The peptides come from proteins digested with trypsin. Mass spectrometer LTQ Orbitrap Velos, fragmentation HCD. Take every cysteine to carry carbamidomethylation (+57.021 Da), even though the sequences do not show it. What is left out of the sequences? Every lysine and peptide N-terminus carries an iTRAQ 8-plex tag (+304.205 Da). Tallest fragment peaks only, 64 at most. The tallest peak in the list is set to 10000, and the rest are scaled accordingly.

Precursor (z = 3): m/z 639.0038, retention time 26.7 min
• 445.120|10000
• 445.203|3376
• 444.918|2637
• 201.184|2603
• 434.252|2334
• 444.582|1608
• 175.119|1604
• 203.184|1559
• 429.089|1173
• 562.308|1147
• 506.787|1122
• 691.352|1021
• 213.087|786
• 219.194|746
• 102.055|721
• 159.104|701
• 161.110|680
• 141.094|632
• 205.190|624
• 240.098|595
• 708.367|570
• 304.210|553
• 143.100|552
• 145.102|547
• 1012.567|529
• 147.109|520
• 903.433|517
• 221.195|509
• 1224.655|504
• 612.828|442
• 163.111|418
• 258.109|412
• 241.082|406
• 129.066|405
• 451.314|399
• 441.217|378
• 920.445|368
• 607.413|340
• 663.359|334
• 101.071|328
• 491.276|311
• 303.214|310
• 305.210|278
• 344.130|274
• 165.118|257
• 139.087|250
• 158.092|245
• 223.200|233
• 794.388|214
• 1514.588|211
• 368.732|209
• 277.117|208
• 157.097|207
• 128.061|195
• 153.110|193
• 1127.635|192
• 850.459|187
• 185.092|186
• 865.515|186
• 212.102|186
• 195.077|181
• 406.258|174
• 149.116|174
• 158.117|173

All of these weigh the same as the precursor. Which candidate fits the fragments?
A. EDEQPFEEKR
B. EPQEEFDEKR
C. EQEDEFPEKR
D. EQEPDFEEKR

Choice D, EQEPDFEEKR. How many b and y ions match? 9 for A, 6 for B, 9 for C and 13 for D.

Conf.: 0.99
Explained peaks: Q immonium (101.071) | E immonium (102.055) | y1-NH3 (158.092) | y1 (175.119) | y2^2+ (304.210) | cleaved tag (305.210) | y3^2+ (368.732) | a1 (406.258) | b1 (434.252) | y5^2+ (506.787) | b2 (562.308) | y2 (607.413) | y7^2+ (612.828) | a3 (663.359) | b3 (691.352) | y4 (865.515) | b5 (903.433) | y5 (1012.567) | y7 (1224.655)